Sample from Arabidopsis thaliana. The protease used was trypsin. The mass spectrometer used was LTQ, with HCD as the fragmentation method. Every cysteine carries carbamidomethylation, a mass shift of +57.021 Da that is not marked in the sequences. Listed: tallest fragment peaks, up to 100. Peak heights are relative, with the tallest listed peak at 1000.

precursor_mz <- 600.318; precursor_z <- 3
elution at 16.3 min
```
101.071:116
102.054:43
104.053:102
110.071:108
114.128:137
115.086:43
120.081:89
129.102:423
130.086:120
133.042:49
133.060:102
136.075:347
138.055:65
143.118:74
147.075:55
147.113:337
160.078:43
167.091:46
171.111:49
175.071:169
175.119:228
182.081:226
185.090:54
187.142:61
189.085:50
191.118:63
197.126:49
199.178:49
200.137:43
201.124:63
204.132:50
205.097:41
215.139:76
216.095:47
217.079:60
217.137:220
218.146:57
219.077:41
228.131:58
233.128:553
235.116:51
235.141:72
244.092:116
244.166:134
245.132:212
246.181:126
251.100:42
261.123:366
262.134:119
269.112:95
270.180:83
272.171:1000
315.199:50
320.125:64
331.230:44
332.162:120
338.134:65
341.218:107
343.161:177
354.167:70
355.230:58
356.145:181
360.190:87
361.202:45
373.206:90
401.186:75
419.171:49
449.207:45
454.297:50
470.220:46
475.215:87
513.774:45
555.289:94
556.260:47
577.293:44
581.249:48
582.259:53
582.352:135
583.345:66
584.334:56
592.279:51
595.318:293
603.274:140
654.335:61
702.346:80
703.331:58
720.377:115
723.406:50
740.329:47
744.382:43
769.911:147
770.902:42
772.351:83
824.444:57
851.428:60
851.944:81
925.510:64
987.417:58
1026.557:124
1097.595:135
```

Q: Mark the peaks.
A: 101.071 is Q immonium, 110.071 is H immonium, 129.102 is y1-H2O, 130.086 is y1-NH3, 136.075 is Y immonium, 147.113 is y1, 233.128 is a2, 261.123 is b2, 343.161 is internal VDQ, 360.190 is b3, 361.202 is y3, 373.206 is internal VATT, 475.215 is b4, 513.774 is y9++, 595.318 is y5, 603.274 is b5, 702.346 is b6, 720.377 is y13++, 723.406 is y6, 769.911 is y14++, 925.510 is y8, 1026.557 is y9, 1097.595 is y10

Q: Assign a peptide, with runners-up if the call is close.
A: PYVDQVATTTKPHVDK, probability 0.99

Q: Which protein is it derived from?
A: (thale cress) hypothetical protein (AT9943_LOCUS17204, A0A7G2F590), residues 320 to 335; the same sequence is also encoded elsewhere (other genes: 2).

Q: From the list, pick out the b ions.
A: b2, b3, b4, b5 and b6.

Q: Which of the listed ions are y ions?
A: y1, y3, y5, y6, y8, y9, y10, y13 and y14.